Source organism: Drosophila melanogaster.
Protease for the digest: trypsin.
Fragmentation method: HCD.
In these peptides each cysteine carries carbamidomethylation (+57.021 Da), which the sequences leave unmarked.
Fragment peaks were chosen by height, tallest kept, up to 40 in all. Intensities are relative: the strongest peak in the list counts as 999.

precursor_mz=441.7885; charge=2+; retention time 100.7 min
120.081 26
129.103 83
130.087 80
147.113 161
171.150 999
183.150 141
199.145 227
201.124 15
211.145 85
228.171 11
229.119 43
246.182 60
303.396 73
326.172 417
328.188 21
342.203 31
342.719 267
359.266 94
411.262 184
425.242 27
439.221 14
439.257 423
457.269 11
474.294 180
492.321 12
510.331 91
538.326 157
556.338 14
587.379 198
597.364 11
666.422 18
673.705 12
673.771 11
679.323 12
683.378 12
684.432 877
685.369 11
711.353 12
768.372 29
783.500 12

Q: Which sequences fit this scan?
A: VVPLDLVK (99%)

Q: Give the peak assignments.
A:
147.113,y1
246.182,y2
359.266,y3
474.294,y4
587.379,y5
684.432,y6
342.719,y6²⁺
783.500,y7
199.145,b2
129.103,y1-H2O
130.087,y1-NH3
228.171,y2-H2O
457.269,y4-NH3
666.422,y6-H2O
171.150,a2
183.150,int PL-CO
201.124,int LD-CO
211.145,int PL
229.119,int LD
326.172,int PLD
328.188,int DLV
342.203,int LDL
425.242,int VPLD
439.257,int PLDL
538.326,int PLDLV

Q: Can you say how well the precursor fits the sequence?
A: Calc. m/z 441.7866, error +4.3 ppm.